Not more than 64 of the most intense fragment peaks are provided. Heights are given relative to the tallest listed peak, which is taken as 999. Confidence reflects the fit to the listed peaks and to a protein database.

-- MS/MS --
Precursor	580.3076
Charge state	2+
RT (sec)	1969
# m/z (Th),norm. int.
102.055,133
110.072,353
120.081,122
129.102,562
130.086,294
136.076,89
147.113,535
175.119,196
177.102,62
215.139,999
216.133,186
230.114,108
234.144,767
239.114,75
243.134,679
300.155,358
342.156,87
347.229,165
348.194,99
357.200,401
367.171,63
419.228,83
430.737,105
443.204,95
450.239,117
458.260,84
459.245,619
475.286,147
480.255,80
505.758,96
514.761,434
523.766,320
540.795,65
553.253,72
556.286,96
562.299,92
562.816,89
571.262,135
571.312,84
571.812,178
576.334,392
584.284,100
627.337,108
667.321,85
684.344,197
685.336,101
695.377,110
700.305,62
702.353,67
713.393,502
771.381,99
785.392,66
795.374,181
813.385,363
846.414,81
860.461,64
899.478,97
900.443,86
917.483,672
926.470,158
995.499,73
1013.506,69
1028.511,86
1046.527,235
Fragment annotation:
215.139,a2
234.144,y2
243.134,b2
917.483,y8
459.245,y8++
129.102,y1-H2O
147.113,y1
713.393,y6
514.761,y9-H2O++
357.200,y6++
576.334,y5
813.385,b7
300.155,b3
110.072,Imm-H
523.766,y9++
130.086,y1-NH3
1046.527,y9
216.133,y2-H2O
795.374,b7-H2O
347.229,y3
926.470,b8
475.286,y4
102.055,Imm-E
120.081,Imm-F
450.239,y8-H2O++
695.377,y6-H2O
230.114,internal-TQ
430.737,y7++
685.336,b6
584.284,b5
348.194,y6-H2O++
899.478,y8-H2O
556.286,a5
443.204,internal-GFHT
342.156,internal-GFH
1028.511,y9-H2O
667.321,b6-H2O
458.260,y4-NH3
480.255,internal-HTQI
239.114,internal-HT
995.499,b9-H2O
1013.506,b9
785.392,a7
860.461,y7
367.171,internal-HTQ
Possible peptides: {"LEGFHTQISK": "99%"}
Modifications: none | Formula: C52H82N14O16 | Theoretical neutral mass: 1158.6033 Da | Error: -2.3 ppm | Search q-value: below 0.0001 | Order taken from the database: none

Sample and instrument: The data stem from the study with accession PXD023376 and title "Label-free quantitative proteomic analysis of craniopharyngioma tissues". The sample was prepared from Homo sapiens. The sample: material: tumor tissue; clinical group: papillary craniopharyngioma. Proteolysis: trypsin. Precursors were fragmented using HCD; instrument: Q Exactive Plus.